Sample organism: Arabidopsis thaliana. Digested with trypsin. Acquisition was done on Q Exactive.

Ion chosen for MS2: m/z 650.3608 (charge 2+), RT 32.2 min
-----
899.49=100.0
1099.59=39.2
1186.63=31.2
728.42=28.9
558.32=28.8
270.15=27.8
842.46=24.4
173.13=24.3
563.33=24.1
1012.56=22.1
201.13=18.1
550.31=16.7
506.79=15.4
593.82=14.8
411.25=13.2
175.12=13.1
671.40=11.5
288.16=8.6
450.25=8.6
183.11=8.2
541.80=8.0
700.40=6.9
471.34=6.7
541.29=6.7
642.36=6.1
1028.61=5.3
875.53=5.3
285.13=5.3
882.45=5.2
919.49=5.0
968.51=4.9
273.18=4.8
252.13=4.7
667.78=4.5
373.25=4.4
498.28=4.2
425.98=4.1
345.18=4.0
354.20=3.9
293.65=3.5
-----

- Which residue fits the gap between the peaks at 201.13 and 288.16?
  A gap of 87.03 fits serine (S), residue mass 87.03.

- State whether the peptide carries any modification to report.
  The answer is no.

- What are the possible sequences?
  ISSLGNGLFHVR
Probability: 0.99

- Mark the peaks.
  a2 173.13, y1 175.12, b2-H2O 183.11, b2 201.13, b3-H2O 270.15, internal FH 285.13, b3 288.16, internal SSLG 345.18, y3 411.25, y8^2 450.25, y9-NH3^2 498.28, y9^2 506.79, y4-NH3 541.29, y10-NH3^2 541.80, y10^2 550.31, y4 558.32, y11^2 593.82, y5 671.40, y6 728.42, y7 842.46, y8-NH3 882.45, y8 899.49, y9 1012.56, y10 1099.59, y11 1186.63

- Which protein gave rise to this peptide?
  (thale cress) hypothetical protein (AXX17_At5g56720, A0A178UDG0), residues 474 to 485; the same sequence is also encoded elsewhere (other genes: 1).

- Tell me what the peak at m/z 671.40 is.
  m/z: 671.40 | Ion: y5 | Description: the last 5 residues (LFHVR), charge 1+

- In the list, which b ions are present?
  b2 and b3.

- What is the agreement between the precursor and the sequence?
  The m/z should be 650.3620 in theory, so the error is -1.9 ppm.